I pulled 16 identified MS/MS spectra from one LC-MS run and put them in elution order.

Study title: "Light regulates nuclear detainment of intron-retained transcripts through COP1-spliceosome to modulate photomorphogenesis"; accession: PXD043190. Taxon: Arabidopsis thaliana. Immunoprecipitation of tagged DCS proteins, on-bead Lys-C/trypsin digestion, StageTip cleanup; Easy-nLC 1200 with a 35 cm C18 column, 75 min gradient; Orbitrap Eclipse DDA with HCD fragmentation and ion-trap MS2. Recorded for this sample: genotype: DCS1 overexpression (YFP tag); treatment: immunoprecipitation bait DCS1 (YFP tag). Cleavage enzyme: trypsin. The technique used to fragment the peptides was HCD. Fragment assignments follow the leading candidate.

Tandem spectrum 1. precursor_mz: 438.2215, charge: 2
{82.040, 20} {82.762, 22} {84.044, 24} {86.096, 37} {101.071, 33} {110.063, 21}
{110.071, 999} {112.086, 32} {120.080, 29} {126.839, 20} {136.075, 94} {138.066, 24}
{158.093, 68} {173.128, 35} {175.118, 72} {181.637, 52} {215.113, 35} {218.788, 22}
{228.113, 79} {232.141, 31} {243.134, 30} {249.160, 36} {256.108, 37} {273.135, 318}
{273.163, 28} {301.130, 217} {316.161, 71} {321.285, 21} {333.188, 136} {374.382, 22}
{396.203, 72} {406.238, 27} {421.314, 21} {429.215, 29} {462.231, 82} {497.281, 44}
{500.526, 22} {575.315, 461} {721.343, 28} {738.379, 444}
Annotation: y1 +R (175.118), y2 +G (232.141), y3 +T (333.188), y4 +E (462.231), y5 +L (575.315), y6 +Y (738.379), b2 +HY (301.130), y1-NH3 (158.093), y2-NH3 (215.113), y3-NH3 (316.161), b3-H2O (396.203), a2 (273.135), parent-H2O^2 (429.215), int. LE (243.134), immonium E-H2O (84.044), immonium L/I (86.096), immonium H (110.071), immonium R-NH3 (112.086), immonium Y (136.075)
Candidates:
* HYLETGR - near certain, 99%

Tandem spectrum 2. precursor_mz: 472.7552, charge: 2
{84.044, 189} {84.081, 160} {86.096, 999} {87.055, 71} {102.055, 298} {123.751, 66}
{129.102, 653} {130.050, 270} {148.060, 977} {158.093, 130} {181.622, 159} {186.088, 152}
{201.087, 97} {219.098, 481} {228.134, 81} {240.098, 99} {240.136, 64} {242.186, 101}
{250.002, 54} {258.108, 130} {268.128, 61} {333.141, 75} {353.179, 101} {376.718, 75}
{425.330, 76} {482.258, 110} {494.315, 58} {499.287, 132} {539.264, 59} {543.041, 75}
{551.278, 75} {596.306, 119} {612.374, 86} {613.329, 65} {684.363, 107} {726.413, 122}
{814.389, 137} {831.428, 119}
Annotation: y1 +E (148.060), y2 +A (219.098), y3 +N (333.141), y7 (831.428), b2 +IK (242.186), b4 +EQ (499.287), b5 +L (612.374), b6 +N (726.413), y1-H2O (130.050), y2-H2O (201.087), y7-NH3 (814.389), b4-NH3 (482.258), int. NA-CO (158.093), int. NA (186.088), int. LN (228.134), int. EQ-H2O (240.098), int. EQ (258.108), immonium E-H2O (84.044), immonium K-NH3 (84.081), immonium L/I (86.096), immonium N (87.055), immonium E (102.055)
Candidates:
* IKEQLNAE - near certain, 99%

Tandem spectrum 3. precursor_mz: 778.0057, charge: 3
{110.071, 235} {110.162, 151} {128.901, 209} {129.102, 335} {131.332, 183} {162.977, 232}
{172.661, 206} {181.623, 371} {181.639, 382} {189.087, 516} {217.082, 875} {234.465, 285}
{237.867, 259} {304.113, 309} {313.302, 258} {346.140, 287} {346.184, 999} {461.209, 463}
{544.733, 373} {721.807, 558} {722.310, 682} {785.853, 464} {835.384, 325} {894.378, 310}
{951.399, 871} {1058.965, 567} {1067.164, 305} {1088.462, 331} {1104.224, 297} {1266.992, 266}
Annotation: y4 (346.184), y5 +N[Deamidated] (461.209), y10 (894.378), y11 +G (951.399), y12 +H (1088.462), y12^2 (544.733), y15^2 +PEQ (721.807), y16^2 +K (785.853), y17^2 +V (835.384), b2 +SE (217.082), b3 +S (304.113), a2 (189.087), immonium H (110.071), y15^2+i (722.310)
Candidates:
* SESEETVKPEQHGGGFGDN[Deamidated]GGGR - very likely, 90%

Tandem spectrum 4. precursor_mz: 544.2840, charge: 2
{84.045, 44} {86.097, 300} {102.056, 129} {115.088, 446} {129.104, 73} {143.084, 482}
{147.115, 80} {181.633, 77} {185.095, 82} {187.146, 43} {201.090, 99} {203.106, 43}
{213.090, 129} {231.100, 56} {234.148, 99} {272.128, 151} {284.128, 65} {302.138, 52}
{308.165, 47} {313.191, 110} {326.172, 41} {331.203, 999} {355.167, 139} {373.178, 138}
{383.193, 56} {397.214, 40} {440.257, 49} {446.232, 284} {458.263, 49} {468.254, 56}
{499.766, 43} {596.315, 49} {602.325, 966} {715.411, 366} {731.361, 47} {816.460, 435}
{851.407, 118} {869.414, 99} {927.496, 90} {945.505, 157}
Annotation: y1 +K (147.115), y2 +S (234.148), y3 +P (331.203), y4 +D (446.232), y6 +GV (602.325), y7 +L (715.411), y8 +T (816.460), y9 +E (945.505), b2 +AA (143.084), b3 +E (272.128), b4 +T (373.178), y1-H2O (129.104), y3-H2O (313.191), y9-H2O (927.496), y10-H2O^2 (499.766), b4-H2O (355.167), b5-H2O (468.254), a2 (115.088), int. PS (185.095), int. AE (201.090), int. ET-CO (203.106), int. DP (213.090), int. ET (231.100), int. AET-H2O (284.128), int. AET (302.138), immonium E-H2O (84.045), immonium L/I (86.097), immonium E (102.056)
Candidates:
* AAETLGVDPSK - near certain, 99%

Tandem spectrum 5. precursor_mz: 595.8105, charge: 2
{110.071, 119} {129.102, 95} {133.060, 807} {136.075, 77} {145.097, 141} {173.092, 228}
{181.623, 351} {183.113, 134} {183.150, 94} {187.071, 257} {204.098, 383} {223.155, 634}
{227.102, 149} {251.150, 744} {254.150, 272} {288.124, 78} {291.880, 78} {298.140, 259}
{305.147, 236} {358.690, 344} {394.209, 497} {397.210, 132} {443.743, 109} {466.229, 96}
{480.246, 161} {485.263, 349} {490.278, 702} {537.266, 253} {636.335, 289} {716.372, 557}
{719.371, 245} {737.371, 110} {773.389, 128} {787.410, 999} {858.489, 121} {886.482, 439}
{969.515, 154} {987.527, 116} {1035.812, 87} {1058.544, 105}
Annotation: y1 +N (133.060), y2 +A (204.098), y3 +T (305.147), b2 +HI (251.150), b5 +PAA (490.278), b7 +PE (716.372), b7^2 (358.690), b8 +A (787.410), b8^2 (394.209), b9 +V (886.482), b9^2 (443.743), b10 +T (987.527), y2-NH3 (187.071), b10-H2O (969.515), b10-H2O^2 (485.263), a2 (223.155), a9 (858.489), int. TA-CO (145.097), int. TA (173.092), int. PE (227.102), int. APE (298.140), int. PEAV (397.210), int. PAAPE (466.229), int. PAAPEA (537.266), immonium H (110.071)
Candidates:
* HIPAAPEAVTAN - near certain, 99%

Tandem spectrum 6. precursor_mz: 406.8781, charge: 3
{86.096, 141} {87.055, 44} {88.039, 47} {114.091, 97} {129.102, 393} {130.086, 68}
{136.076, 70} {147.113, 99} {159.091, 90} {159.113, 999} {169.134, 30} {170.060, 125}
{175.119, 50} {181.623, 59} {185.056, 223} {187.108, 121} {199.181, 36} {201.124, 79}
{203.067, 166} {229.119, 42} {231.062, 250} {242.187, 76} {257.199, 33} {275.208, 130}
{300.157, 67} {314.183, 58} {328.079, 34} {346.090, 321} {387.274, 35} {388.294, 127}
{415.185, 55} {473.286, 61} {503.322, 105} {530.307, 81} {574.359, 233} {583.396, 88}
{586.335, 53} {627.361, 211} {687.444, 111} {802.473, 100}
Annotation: y1 +K (147.113), y2 +K (275.208), y3 +L (388.294), y4 +D (503.322), y5 +A (574.359), y6 +L (687.444), y7 +D (802.473), b2 +SV (187.108), y1-H2O (129.102), y1-NH3 (130.086), y2-H2O (257.199), a2 (159.113), int. DL-CO (201.124), int. DD-CO (203.067), int. DL (229.119), int. DD (231.062), int. LK (242.187), int. DLA (300.157), int. DDD (346.090), int. DDLA (415.185), immonium L/I (86.096), immonium D (88.039)
Candidates:
* SVDDDLADLKK - near certain, 99%

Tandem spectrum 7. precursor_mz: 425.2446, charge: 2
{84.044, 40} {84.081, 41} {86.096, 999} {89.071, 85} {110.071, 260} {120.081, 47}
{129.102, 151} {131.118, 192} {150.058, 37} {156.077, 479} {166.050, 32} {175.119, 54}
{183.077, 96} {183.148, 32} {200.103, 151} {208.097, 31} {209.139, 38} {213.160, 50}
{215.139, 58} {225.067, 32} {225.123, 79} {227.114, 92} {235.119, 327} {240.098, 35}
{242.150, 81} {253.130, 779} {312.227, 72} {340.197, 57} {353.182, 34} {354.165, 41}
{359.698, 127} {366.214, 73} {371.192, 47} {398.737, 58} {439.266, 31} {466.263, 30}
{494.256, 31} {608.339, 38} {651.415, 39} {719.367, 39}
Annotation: y1 +H (156.077), y2 +P (253.130), y3 +L (366.214), y5 +EI (608.339), b2 +IQ (242.150), b3 +E (371.192), y2-H2O (235.119), y6-NH3 (719.367), y6-H2O^2 (359.698), b2-NH3 (225.123), b3-H2O (353.182), b3-NH3 (354.165), b4-H2O (466.263), immonium E-H2O (84.044), immonium L/I (86.096), immonium H (110.071)
Candidates:
* IQEILPH - very likely, 95%

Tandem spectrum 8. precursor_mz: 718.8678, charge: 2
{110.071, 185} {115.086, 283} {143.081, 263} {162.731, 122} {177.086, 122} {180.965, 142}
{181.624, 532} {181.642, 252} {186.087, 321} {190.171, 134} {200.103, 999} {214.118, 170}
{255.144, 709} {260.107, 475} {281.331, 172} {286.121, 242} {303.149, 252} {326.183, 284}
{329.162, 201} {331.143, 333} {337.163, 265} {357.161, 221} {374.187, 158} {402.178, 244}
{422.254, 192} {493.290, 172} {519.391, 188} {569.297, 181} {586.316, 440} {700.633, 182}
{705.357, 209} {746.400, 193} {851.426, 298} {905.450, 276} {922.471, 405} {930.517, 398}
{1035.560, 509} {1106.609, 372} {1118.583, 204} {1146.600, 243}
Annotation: y2 +AS (177.086), y6 (586.316), y9 +AQH (922.471), y10 +L (1035.560), y11 +A (1106.609), b2 +AA (143.081), b3 +G (200.103), b4 +M (331.143), b5 +A (402.178), b9 (851.426), b12 +PVV (1146.600), y6-NH3 (569.297), y7-H2O (705.357), y9-NH3 (905.450), a2 (115.086), a4 (303.149), a5 (374.187), int. NA (186.087), int. VN (214.118), int. AGM (260.107), int. AQH (337.163), immonium H (110.071)
Candidates:
* AAGMALAQHPVVNAS - near certain, 99%

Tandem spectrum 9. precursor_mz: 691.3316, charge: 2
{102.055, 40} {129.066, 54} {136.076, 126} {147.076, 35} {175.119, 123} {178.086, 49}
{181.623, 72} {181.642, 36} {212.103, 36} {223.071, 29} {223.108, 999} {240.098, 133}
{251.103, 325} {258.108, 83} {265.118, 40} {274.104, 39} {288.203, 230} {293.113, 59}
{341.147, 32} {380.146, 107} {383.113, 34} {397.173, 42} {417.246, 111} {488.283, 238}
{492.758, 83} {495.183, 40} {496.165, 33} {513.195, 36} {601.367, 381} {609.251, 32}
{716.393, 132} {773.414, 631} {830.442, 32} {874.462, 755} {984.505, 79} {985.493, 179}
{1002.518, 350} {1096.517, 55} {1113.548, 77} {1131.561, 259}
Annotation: y1 +R (175.119), y2 +I (288.203), y3 +E (417.246), y4 +A (488.283), y5 +L (601.367), y6 +D (716.393), y7 +G (773.414), y8 +T (874.462), y9 +Q (1002.518), y10 +E (1131.561), b2 +SY (251.103), b3 +E (380.146), b5 +QT (609.251), y9-H2O (984.505), y9-NH3 (985.493), y9-H2O^2 (492.758), y10-H2O (1113.548), a2 (223.108), int. EQ-H2O (240.098), int. EQ (258.108), int. YE-CO (265.118), int. TGD (274.104), int. YE (293.113), immonium E (102.055), immonium Y (136.076)
Candidates:
* SYEQTGDLAEIR - near certain, 99%

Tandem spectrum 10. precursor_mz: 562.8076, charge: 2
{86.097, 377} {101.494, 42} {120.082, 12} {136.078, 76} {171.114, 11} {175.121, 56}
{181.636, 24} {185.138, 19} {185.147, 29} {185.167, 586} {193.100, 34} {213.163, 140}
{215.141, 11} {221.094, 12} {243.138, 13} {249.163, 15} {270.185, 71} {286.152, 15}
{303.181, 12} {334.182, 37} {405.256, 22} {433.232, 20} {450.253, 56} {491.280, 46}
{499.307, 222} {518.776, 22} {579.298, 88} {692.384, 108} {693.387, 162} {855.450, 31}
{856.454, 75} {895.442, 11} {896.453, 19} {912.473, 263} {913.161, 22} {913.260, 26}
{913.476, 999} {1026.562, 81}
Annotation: y1 +R (175.121), y2 +Q (303.181), y3 +F (450.253), y4 +E (579.298), y5 +I (692.384), y6 +Y (855.450), y7 +G (912.473), b2 +VI (213.163), b3 +G (270.185), y2-NH3 (286.152), y7-NH3 (895.442), a2 (185.167), int. IG (171.114), int. GY-CO (193.100), int. IE-CO (215.141), int. GY (221.094), int. IE (243.138), int. IGY (334.182), immonium L/I (86.097), immonium F (120.082), immonium Y (136.078)
Candidates:
* VIGYIEFQR - near certain, 99%

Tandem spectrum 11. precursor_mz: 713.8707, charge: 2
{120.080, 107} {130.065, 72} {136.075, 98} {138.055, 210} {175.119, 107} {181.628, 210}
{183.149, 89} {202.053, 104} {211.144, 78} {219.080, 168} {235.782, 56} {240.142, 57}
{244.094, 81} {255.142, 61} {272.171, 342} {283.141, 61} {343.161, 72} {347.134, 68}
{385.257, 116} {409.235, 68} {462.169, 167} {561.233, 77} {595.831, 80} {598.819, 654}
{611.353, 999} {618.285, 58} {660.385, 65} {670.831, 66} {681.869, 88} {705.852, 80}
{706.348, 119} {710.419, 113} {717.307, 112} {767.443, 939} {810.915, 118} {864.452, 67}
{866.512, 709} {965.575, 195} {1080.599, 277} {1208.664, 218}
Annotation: y1 +R (175.119), y2 +P (272.171), y3 +I (385.257), y5 +PE (611.353), y6 +V (710.419), y7 +G (767.443), y8 +V (866.512), y9 +V (965.575), y10 +D (1080.599), y11 +Q (1208.664), b2 +AM[Oxidation] (219.080), b3 +Q (347.134), b4 +D (462.169), b5 +V (561.233), y2-NH3 (255.142), y11-H2O^2 (595.831), b3-CH4SO (283.141), parent-CH4SO^2 (681.869), int. IP-CO (183.149), int. IP (211.144), int. QD (244.094), int. QDV (343.161)
Candidates:
* AM[Oxidation]QDVVGVPEIPR - near certain, 99%

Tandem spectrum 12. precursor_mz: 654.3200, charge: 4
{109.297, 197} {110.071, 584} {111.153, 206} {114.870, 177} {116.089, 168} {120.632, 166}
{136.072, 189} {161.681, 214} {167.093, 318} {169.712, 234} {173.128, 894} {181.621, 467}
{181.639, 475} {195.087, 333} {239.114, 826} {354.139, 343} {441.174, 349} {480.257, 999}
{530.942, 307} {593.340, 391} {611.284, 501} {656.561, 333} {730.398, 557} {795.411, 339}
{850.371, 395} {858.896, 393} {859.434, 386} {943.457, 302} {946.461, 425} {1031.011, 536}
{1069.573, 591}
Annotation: y4 (480.257), y5 +I (593.340), y6 +H (730.398), y7 +E (859.434), y9 +PI (1069.573), y14^2 (795.411), y19^2 (1031.011), b2 +TH (239.114), b3 +D (354.139), b4 +S (441.174), b6 +IG (611.284), immonium H (110.071)
Candidates:
* THDSIGLGEDGPTHQPIEHIASFR - very likely, 90%

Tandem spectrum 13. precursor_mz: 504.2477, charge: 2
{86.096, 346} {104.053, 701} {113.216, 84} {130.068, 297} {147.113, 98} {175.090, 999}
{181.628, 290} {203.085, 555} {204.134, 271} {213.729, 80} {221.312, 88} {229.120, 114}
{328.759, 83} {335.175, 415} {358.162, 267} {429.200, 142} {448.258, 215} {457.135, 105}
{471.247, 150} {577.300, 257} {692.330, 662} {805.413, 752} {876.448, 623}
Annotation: y1 +K (147.113), y2 +G (204.134), y3 +M (335.175), y4 +L (448.258), y5 +E (577.300), y6 +D (692.330), y7 +I (805.413), y8 +A (876.448), b2 +MA (203.085), a2 (175.090), int. ID (229.120), int. IDE (358.162), int. AIDE (429.200), int. IDEL (471.247), immonium L/I (86.096), immonium M (104.053)
Candidates:
* MAIDELMGK - near certain, 99%

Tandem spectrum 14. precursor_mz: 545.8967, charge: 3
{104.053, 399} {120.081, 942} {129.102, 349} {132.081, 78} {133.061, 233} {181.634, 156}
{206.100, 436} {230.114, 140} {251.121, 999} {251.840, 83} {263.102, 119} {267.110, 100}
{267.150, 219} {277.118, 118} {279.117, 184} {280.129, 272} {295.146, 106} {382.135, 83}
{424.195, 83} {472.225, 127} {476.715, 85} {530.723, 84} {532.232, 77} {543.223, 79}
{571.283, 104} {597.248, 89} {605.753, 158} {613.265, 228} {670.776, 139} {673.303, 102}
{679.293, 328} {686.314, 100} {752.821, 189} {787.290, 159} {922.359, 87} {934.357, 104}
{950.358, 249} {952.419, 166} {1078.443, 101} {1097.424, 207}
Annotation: y1 +N (133.061), y2 +F (280.129), y4 +YK (571.283), y5 +D (686.314), y7 +HE (952.419), y7^2 (476.715), y9^2 +EE (605.753), y10^2 +F (679.293), y11^2 +F (752.821), b2 +MF (279.117), b7 (950.358), y2-NH3 (263.102), y8-H2O^2 (532.232), y9-NH3^2 (597.248), y10-NH3^2 (670.776), a2 (251.121), int. EH (267.110), int. FF-CO (267.150), int. FE (277.118), int. FF (295.146), int. HED (382.135), int. FEEH (543.223), immonium M (104.053), immonium F (120.081)
Candidates:
* MFFEEHEDYKFN - near certain, 99%

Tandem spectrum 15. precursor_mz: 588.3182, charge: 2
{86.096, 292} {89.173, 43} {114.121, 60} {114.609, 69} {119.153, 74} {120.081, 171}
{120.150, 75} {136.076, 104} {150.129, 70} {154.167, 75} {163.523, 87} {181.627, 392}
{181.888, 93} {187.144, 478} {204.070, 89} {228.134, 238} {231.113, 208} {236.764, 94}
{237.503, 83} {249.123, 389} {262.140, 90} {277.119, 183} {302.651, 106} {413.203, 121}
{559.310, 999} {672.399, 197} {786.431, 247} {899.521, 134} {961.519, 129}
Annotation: y2 +DK (262.140), y5 +PSI (559.310), y6 +I (672.399), y7 +N (786.431), y8 +I (899.521), b2 +EF (277.119), a2 (249.123), int. IN (228.134), int. PSID (413.203), immonium L/I (86.096), immonium F (120.081)
Candidates:
* EFINIPSIDK - near certain, 99%

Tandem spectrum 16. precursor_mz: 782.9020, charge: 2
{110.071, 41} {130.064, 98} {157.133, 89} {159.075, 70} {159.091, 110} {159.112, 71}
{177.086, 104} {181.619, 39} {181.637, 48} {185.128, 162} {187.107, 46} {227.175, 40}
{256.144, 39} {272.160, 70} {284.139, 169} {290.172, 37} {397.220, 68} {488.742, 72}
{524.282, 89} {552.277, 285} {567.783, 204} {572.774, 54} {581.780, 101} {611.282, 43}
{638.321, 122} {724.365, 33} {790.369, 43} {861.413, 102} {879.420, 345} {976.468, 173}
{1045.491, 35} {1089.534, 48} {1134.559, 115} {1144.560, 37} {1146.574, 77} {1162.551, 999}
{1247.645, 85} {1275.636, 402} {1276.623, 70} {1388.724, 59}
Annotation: y2 +AS (177.086), y3 +L (290.172), b2 +SV (187.107), b5 +DLH (552.277), b8 +PTE (879.420), b9 +P (976.468), b9^2 (488.742), b10 +W (1162.551), b10^2 (581.780), b11 +I (1275.636), b11^2 (638.321), b12 +L (1388.724), y2-H2O (159.075), y3-H2O (272.160), b8-H2O (861.413), b10-H2O^2 (572.774), a2 (159.112), a5 (524.282), a10 (1134.559), a11 (1247.645), int. LA-CO (157.133), int. LA (185.128), int. IL (227.175), int. PW-CO (256.144), int. PW (284.139), int. PWI (397.220), int. PTEPW (611.282), int. PTEPWI (724.365), immonium H (110.071), immonium W (159.091)
Candidates:
* SVDLHPTEPWILAS - near certain, 99%